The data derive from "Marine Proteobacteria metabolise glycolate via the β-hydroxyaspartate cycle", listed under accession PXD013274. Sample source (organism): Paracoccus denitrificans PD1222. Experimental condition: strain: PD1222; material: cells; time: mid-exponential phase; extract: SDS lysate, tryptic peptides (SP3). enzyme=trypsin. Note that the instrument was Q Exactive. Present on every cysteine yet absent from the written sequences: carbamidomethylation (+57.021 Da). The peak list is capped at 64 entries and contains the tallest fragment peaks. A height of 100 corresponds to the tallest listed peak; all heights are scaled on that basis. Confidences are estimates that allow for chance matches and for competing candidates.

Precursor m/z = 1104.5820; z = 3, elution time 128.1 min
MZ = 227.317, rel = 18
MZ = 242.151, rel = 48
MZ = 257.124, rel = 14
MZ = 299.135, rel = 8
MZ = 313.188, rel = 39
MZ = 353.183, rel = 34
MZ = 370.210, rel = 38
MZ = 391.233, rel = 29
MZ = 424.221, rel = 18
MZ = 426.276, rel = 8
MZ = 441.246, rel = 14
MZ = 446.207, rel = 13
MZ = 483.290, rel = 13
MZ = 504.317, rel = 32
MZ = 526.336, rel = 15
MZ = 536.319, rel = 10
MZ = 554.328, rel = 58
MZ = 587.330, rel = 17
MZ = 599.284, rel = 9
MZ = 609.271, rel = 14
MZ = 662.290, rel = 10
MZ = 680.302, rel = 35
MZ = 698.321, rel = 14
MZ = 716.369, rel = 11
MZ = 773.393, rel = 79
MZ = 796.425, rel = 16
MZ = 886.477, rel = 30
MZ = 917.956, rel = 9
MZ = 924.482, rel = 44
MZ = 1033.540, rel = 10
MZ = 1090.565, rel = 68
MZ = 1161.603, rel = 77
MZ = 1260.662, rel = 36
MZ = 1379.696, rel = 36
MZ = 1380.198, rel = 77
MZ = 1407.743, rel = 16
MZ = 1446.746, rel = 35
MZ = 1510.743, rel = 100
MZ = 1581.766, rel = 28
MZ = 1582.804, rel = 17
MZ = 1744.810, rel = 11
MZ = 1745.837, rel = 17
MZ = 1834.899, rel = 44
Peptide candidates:
#1 IQQLAPPPVLYEQPENSFVAGFIGENNALR (confidence 0.90)
PTMs: none; Molecular formula: C151H231N39O45; Calculated mass: 3310.6986 Da; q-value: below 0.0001; Residues whose order the peaks leave open: I1-Q2, P6-Q13, P14-S17, N26-R30
Labelled peaks: 773.393: y7, 1380.198: y25 2+ M+1, 1161.603: y11, 1090.565: y10, 554.328: b5, 242.151: b2, 1834.899: y17, 313.188: QLA internal, 370.210: b3, 1260.662: y12, 1379.696: y25 2+, 353.183: b3-NH3, 504.317: PPPVL internal, 886.477: y8, 391.233: PPPV internal, 587.330: y5, 1407.743: y13, 526.336: a5, 441.246: QQLA internal, 257.124: QQ internal, 483.290: b4, 716.369: y6, 1033.540: y9, 536.319: b5-H2O, 917.956: y17 2+